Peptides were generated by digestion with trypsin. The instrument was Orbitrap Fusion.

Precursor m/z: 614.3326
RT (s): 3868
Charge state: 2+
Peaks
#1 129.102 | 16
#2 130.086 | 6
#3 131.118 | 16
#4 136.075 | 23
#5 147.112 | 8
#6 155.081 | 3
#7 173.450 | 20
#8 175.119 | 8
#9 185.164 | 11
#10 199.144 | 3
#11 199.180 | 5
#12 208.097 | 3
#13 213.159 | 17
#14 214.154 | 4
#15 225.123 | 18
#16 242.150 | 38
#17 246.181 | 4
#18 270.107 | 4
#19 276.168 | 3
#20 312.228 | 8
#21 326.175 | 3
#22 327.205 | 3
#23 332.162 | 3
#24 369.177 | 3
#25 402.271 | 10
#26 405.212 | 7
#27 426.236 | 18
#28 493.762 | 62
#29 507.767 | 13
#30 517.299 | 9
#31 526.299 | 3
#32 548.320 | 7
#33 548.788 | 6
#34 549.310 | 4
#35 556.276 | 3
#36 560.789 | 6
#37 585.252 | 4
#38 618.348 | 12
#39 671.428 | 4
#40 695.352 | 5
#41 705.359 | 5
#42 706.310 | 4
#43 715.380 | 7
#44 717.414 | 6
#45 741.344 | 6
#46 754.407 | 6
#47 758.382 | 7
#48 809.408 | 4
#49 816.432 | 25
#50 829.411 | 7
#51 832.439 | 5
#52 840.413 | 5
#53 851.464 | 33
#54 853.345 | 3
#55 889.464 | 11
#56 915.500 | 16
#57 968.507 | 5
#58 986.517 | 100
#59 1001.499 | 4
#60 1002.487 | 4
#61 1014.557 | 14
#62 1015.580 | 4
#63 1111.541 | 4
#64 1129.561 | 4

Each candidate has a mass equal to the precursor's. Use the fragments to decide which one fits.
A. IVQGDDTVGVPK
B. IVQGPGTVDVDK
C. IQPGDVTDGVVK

Candidate C: IQPGDVTDGVVK. Totals of matched b and y ions: 2 for A, 2 for B and 11 for C.

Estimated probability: 99%
Peak assignments: 147.112 is y1, 246.181 is y2, 402.271 is y4, 517.299 is y5, 618.348 is y6, 717.414 is y7, 832.439 is y8, 889.464 is y9, 986.517 is y10, 493.762 is y10++, 242.150 is b2, 129.102 is y1-H2O, 130.086 is y1-NH3, 968.507 is y10-H2O, 548.788 is y11-H2O++, 225.123 is b2-NH3, 214.154 is a2, 155.081 is internal PG, 199.144 is internal VV, 270.107 is internal PGD, 369.177 is internal PGDV, 585.252 is internal PGDVTD